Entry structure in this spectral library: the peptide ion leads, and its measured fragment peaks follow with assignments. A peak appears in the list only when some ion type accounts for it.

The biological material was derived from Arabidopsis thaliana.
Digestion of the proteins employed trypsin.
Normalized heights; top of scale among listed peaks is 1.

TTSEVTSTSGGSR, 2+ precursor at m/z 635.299
175.107(0.11) = a2
185.092(0.06) = b2-H2O
189.087(0.04) = int. TS
201.124(0.04) = int. VT
203.102(0.12) = b2
217.082(0.12) = int. SE
272.123(0.09) = b3-H2O
298.138(0.01) = int. SEV-H2O
300.118(0.03) = int. TSE-H2O
316.152(0.07) = int. SEV
318.129(0.01) = int. TSE
376.193(0.05) = y4
391.179(0.01) = a4
401.166(0.10) = b4-H2O
417.200(0.04) = int. TSEV
419.176(0.11) = b4
463.225(0.10) = y5
482.224(0.04) = y10-NH3²⁺
490.251(0.02) = a5
500.235(0.06) = b5-H2O
518.243(0.02) = b5
525.247(0.02) = y11-H2O²⁺
564.273(0.13) = y6
601.280(0.02) = b6-H2O
651.305(0.34) = y7
734.341(0.01) = y8-H2O
752.352(1.00) = y8
851.420(0.47) = y9
980.463(0.16) = y10
1049.486(0.02) = y11-H2O
1067.495(0.57) = y11
How sure: firm, 99%

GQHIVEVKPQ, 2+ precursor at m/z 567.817
147.076(0.16) = y1
186.087(0.07) = b2
223.154(0.21) = int. HI-CO
228.170(0.18) = int. VK
229.118(0.13) = int. VE
244.128(1.00) = y2
251.149(0.22) = int. HI
305.135(0.34) = b3-H2O
323.146(0.74) = b3
328.186(0.11) = int. VEV
342.202(0.14) = int. IVE
372.223(0.17) = y3
382.207(0.04) = b7²⁺
408.235(0.12) = a4
436.233(0.30) = b4
441.268(0.09) = int. IVEV
471.292(0.08) = y4
475.275(0.49) = y8²⁺
479.262(0.08) = int. HIVE
535.297(0.13) = b5
600.336(0.10) = y5
664.338(0.19) = b6
699.400(0.50) = y6
763.409(0.17) = b7
812.489(0.19) = y7
How sure: firm, 99%

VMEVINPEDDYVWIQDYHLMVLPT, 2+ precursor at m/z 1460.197
203.120(0.12) = a2
217.117(0.22) = y2
229.117(0.07) = int. EV
231.115(0.19) = b2
261.088(0.09) = int. ME
327.201(0.08) = int. VIN
330.200(0.06) = y3
360.157(0.63) = b3
431.230(0.10) = a4
457.153(0.08) = int. PEDD
459.224(0.39) = b4
473.239(0.13) = int. MEVI
544.312(0.07) = a5
572.305(0.18) = b5
620.217(0.07) = int. PEDDY
686.349(0.15) = b6
719.287(0.12) = int. PEDDYV
973.502(0.06) = y8
1216.589(0.15) = y10
1329.680(0.12) = y11
1404.636(0.06) = b12
1515.753(0.38) = y12
1614.824(0.08) = y13
2234.032(1.00) = y18
2461.147(0.08) = y20
How sure: firm, 99%